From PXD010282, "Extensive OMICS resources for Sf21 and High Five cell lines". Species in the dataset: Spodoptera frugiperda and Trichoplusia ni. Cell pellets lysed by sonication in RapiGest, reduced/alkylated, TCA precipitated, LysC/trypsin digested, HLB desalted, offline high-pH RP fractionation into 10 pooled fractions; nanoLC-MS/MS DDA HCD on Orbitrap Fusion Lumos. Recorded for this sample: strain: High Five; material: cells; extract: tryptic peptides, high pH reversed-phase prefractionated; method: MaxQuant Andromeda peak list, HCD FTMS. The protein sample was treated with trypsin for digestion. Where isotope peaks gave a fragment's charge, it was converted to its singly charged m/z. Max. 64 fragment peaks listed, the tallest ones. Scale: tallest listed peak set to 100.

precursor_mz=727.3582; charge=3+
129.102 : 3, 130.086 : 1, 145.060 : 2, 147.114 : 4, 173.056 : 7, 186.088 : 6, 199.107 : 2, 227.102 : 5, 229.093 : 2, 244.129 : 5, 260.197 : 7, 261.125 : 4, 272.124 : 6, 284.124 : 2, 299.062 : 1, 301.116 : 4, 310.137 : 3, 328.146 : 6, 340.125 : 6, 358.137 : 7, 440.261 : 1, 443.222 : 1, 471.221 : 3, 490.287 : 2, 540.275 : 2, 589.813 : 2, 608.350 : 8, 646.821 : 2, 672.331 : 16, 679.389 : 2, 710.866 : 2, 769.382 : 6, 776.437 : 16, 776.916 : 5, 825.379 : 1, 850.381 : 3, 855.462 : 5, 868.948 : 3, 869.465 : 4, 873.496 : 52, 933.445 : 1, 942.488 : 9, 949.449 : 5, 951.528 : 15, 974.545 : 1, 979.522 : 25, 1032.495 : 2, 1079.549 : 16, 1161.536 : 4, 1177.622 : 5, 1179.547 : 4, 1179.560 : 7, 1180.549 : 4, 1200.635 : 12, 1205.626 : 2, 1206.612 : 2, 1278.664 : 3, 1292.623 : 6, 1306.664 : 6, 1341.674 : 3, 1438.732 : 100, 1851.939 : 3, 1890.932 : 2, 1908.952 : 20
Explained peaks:
129.102 → y1-H2O
130.086 → y1-NH3
145.060 → a2
147.114 → y1
173.056 → b2
186.088 → internal GQ
244.129 → a3
260.197 → y2
261.125 → internal PY
272.124 → b3
301.116 → internal DGQ
358.137 → internal GDGQ
490.287 → y4
540.275 → y9(2+)
589.813 → y10(2+)
710.866 → y12-H2O(2+)
855.462 → y7
868.948 → y15(2+)
942.488 → y8
1079.549 → y9
1341.674 → y11
1438.732 → y12
1851.939 → y16
1890.932 → y17-H2O
1908.952 → y17
Call: DGVGDGQIPYVHSHEVTEIK
Conf.: 99%
Mods: none
Chemical formula: C95H146N26O33
Calculated monoisotopic mass: 2179.0546 Da
Mass error: -0.8 ppm
Taxon: Trichoplusia ni
Measured neutral mass: 2179.053 Da
Order taken from the database: D1-G2, G6-I8, H14-V16, T17-E18